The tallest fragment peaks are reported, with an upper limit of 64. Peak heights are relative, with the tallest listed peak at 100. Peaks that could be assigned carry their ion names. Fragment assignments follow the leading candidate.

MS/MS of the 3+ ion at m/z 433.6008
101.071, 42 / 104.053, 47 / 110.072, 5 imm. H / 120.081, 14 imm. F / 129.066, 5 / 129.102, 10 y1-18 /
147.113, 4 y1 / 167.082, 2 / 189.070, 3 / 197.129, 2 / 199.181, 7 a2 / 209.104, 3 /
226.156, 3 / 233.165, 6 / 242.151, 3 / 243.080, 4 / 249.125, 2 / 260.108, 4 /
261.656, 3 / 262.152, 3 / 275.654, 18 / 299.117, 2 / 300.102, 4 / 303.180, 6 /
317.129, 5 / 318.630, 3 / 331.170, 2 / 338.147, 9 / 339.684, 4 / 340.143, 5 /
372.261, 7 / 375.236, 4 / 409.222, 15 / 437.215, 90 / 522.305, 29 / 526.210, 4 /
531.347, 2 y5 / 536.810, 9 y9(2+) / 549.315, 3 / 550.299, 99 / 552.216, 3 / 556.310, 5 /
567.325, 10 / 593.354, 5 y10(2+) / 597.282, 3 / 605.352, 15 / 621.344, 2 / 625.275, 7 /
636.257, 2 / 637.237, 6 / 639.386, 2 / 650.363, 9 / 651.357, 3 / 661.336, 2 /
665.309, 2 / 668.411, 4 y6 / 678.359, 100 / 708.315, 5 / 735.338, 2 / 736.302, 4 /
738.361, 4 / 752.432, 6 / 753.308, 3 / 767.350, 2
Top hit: LLFEKHGITLK, 0.90
PTMs: none
Formula: C62H103N15O15
Monoisotopic mass: 1297.7758 Da
Intensity explained: 8%
Cleavages seen: 5 of 10
Organism: Methanococcus maripaludis
Order taken from the database: F3-K5, G7-L10

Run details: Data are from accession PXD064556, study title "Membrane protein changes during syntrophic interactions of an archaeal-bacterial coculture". Species listed for the study: Nitratidesulfovibrio vulgaris str. Hildenborough and Methanococcus maripaludis S2. Conditions of this sample: treatment: monoculture; material: whole cells; medium: CCMA medium, anaerobic, 37 °C; time: stationary phase. The digest was prepared with trypsin. Run on Orbitrap Exploris 480, fragmented with HCD.